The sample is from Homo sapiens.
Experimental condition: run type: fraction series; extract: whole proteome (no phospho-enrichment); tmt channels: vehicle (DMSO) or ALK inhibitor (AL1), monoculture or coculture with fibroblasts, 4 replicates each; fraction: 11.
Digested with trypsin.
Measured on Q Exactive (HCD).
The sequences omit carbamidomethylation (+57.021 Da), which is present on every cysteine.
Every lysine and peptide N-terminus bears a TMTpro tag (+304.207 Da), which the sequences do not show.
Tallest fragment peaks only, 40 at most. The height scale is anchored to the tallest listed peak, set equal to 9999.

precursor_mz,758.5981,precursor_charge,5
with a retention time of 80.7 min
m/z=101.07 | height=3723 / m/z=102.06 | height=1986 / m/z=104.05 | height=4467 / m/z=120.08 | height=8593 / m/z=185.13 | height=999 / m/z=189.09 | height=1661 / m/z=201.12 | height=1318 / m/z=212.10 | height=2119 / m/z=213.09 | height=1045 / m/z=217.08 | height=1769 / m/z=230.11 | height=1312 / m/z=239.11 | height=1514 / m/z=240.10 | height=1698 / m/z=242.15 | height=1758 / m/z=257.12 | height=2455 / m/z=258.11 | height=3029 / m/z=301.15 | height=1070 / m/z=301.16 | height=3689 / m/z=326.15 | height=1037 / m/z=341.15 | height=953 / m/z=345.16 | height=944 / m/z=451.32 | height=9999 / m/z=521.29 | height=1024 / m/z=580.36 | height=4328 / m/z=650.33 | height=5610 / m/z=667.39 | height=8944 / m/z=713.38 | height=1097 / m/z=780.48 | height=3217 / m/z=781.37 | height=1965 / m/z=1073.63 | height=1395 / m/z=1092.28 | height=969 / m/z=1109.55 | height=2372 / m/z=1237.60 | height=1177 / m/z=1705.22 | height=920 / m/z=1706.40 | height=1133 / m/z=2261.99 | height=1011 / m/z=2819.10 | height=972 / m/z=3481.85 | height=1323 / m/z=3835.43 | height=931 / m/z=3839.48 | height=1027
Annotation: 451.32 [y1 +K], 580.36 [y2 +E], 667.39 [y3 +S], 780.48 [y4 +L], 521.29 [b2 +SE], 650.33 [b3 +E], 781.37 [b4 +M], 1109.55 [b7 +QTV], 1237.60 [b8 +Q], 185.13 [internal-AL], 189.09 [internal-SE-CO], 201.12 [internal-TV], 212.10 [internal-QT-H2O], 217.08 [internal-SE], 230.11 [internal-QT], 240.10 [internal-QE-H2O], 242.15 [internal-QL], 257.12 [internal-QQ], 258.11 [internal-QE], 301.15 [internal-TQA], 101.07 [Imm-Q], 102.06 [Imm-E], 104.05 [Imm-M], 120.08 [Imm-F]
Top candidate: SEEMQTVQQEQLLQETQALQQSFLSEK 0.90
Formula: C150[13C]14H268N38[15N]4O57S | Theoretical neutral mass: 3787.9435 Da | Precursor mass error: +2.8 ppm | Explained intensity: 79% | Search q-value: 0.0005 | Protein: Plectin (PLEC, Q15149) | Species: Homo sapiens | Measured neutral mass: 3787.954 Da | Order not shown by the fragments: S1-E2, Q5-V7, Q9-F23